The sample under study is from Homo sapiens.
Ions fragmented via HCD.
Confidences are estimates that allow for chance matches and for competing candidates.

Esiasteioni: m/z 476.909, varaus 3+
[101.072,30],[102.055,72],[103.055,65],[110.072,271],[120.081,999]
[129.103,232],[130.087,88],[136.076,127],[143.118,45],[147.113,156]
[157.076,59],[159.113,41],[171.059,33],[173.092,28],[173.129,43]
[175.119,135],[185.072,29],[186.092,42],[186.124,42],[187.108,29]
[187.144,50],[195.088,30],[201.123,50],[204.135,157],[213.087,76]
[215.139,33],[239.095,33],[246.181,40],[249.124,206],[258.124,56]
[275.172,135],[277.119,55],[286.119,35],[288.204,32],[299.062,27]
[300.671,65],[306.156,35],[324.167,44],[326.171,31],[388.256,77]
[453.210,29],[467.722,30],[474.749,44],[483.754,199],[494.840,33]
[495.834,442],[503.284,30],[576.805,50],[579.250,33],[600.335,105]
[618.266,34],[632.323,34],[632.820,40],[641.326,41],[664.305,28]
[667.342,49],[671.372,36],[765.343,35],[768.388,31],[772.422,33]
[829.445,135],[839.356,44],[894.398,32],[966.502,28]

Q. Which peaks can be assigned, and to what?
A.
147.113 → y1+ +K
204.135 → y2+ +G
275.172 → y3+ +A
388.256 → y4+ +I
503.284 → y5+ +D
600.335 → y6+ +P
300.671 → y6++
671.372 → y7+ +A
772.422 → y8+ +T
829.445 → y9+ +G
966.502 → y10+ +H
483.754 → y10++
576.805 → y12++ +SV
641.326 → y13++ +E
277.119 → b2+ +FE
129.103 → y1-H2O+
130.087 → y1-NH3+
186.124 → y2-H2O+
187.108 → y2-NH3+
474.749 → y10-H2O++
632.323 → y13-H2O++
249.124 → a2+
173.092 → internal-TA
195.088 → internal-HG
213.087 → internal-PD
306.156 → internal-SVH-H2O
324.167 → internal-SVH
326.171 → internal-PDI
453.210 → internal-ESVH
102.055 → imm E
110.072 → imm H
120.081 → imm F
632.820 → y13-H2O++ isotope

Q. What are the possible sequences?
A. FESVHGTAPDIAGK (99%)

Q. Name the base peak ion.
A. The peak at m/z 120.081 is imm F: the immonium ion of phenylalanine.

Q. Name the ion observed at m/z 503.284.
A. The m/z 503.284 peak is y5+, meaning the last 5 residues (DIAGK), charge 1+.

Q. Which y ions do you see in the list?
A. y1, y2, y3, y4, y5, y6, y7, y8, y9, y10, y12 and y13.

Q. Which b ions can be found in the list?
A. b2.